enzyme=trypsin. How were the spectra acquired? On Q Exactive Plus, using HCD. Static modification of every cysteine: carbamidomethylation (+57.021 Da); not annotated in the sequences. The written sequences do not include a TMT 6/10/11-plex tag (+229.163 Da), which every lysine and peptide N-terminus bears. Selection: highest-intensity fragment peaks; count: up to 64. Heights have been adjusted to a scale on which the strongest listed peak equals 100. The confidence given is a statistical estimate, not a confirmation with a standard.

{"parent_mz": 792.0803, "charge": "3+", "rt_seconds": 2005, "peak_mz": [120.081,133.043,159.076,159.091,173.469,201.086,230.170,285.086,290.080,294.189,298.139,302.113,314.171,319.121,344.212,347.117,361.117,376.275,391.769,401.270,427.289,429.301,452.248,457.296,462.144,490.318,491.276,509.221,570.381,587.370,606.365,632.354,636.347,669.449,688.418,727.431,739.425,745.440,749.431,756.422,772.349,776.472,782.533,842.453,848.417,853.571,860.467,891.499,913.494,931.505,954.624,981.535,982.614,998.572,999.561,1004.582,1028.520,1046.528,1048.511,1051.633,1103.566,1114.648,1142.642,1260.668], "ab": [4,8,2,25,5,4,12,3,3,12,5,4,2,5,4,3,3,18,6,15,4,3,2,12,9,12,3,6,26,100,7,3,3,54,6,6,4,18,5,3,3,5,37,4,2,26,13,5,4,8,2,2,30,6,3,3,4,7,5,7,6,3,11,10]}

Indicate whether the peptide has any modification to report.
No, nothing to report.

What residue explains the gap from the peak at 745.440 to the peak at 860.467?
The gap is 115.027, which matches aspartate (D), residue mass 115.027.

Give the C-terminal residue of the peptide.
K (lysine).

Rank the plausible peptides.
NILVLAECWDADGTPNK [90%]

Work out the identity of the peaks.
133.04 -> imm. C(cam), 159.08 -> int(GT), 159.09 -> imm. W, 201.09 -> int(AE), 230.17 -> whole tag, 290.08 -> int(EC), 294.19 -> y3++, 302.11 -> int(WD), 314.17 -> int(LAE), 319.12 -> int(CW-CO), 344.21 -> b1, 347.12 -> int(CW), 361.12 -> int(AEC), 376.28 -> y1, 429.30 -> a2, 457.30 -> b2, 462.14 -> int(CWD), 490.32 -> y2, 570.38 -> b3, 587.37 -> y3, 669.45 -> b4, 688.42 -> y4, 727.43 -> y5-H2O, 745.44 -> y5, 782.53 -> b5, 842.45 -> y6-H2O, 853.57 -> b6, 860.47 -> y6, 913.49 -> y7-H2O, 931.51 -> y7, 982.61 -> b7, 1028.52 -> y8-H2O, 1046.53 -> y8, 1114.65 -> a8, 1142.64 -> b8

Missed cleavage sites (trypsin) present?
Count: 0.